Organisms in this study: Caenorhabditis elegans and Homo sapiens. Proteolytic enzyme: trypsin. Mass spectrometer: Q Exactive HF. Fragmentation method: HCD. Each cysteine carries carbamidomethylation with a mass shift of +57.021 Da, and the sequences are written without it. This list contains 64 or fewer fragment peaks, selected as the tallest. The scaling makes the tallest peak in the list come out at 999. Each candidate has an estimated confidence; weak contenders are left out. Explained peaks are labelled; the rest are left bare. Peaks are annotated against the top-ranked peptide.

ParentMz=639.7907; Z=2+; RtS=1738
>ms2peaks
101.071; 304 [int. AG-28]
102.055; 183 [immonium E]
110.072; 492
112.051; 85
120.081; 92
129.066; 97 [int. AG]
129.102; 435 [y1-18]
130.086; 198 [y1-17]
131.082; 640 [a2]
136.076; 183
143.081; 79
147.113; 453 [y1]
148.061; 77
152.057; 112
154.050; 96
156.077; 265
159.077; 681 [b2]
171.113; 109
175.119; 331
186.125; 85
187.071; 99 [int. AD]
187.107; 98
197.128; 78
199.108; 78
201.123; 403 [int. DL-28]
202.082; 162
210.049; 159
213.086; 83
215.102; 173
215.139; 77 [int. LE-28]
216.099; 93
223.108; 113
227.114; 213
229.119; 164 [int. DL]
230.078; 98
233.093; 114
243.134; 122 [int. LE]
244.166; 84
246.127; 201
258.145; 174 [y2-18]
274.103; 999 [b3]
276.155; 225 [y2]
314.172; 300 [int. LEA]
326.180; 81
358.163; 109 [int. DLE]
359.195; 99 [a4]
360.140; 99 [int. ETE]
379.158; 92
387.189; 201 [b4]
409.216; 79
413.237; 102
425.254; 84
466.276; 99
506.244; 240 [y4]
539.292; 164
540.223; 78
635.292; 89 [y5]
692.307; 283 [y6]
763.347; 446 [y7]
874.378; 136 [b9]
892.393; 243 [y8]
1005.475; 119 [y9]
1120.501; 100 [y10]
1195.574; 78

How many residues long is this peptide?
12 residues in total.

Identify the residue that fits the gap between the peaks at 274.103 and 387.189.
The gap amounts to 113.086; the matching residue is leucine or isoleucine (L/I) at residue mass 113.084.

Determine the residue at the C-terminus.
K = lysine.

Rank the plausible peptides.
* SADLEAGETEEK 0.99